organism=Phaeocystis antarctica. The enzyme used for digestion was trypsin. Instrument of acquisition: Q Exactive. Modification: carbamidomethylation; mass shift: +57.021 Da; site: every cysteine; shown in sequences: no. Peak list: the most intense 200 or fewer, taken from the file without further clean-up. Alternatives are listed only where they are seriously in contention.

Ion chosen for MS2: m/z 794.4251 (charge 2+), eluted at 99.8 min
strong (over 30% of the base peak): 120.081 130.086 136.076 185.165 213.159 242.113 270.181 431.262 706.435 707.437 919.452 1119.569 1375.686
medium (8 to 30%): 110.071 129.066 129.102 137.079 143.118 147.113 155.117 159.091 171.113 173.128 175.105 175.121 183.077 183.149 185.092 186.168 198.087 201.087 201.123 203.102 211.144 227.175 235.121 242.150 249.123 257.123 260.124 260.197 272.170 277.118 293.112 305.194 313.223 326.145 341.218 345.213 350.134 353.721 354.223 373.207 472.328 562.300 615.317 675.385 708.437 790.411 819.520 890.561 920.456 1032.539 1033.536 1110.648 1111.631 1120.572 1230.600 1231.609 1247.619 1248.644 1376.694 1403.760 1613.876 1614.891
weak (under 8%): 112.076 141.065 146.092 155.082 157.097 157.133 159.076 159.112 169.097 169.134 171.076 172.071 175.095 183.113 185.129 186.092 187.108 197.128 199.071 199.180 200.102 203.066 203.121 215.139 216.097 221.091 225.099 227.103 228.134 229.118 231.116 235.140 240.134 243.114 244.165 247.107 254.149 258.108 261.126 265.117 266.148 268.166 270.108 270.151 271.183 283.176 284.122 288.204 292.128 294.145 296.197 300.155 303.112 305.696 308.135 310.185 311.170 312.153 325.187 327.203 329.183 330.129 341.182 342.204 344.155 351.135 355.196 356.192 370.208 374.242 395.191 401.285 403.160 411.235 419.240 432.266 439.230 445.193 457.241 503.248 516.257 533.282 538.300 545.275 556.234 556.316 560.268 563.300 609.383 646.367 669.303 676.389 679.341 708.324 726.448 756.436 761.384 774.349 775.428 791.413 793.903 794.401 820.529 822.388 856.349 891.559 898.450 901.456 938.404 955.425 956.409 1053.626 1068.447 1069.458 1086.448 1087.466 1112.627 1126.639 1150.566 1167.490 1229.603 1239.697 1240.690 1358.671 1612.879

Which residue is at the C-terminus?
K, lysine.

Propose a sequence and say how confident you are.
VIGAQSIEDLMGNLK
Confidence in the match: confident
Close rivals: none in contention

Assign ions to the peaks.
129.102: y1-H2O
130.086: y1-NH3
147.113: y1
185.165: a2
186.168: a2 isotope
213.159: b2
242.150: internal IGA
257.123: internal GAQ
260.197: y2
270.181: b3
271.183: b3 isotope
303.112: internal MGN
311.170: internal QSI-H2O
313.223: a4
329.183: internal QSI
341.218: b4
344.155: internal GAQS
370.208: internal IGAQ
374.242: y3
431.262: y4
432.266: y4 isotope
445.193: internal SIED
538.300: b6-H2O
545.275: y5-NH3
562.300: y5
563.300: y5 isotope
615.317: y11-H2O^2+
675.385: y6
676.389: y6 isotope
679.341: y13-H2O^2+
790.411: y7
791.413: y7 isotope
919.452: y8
920.456: y8 isotope
1032.539: y9
1033.536: y9 isotope
1119.569: y10
1120.572: y10 isotope
1230.600: y11-NH3
1231.609: y11-NH3 isotope
1247.619: y11
1358.671: y13-NH3
1375.686: y13
1376.694: y13 isotope
Probable co-eluting peptide: TTGIVMDSGDGVSHTVPIYEGYALPHAILR/4 at m/z 793.15, with y1 175.121, b2 203.102, b3 260.124, y2 288.204, b4 373.207, y3 401.285, y5 609.383, y6 706.435, y7 819.520, y8 890.561, y14 1612.879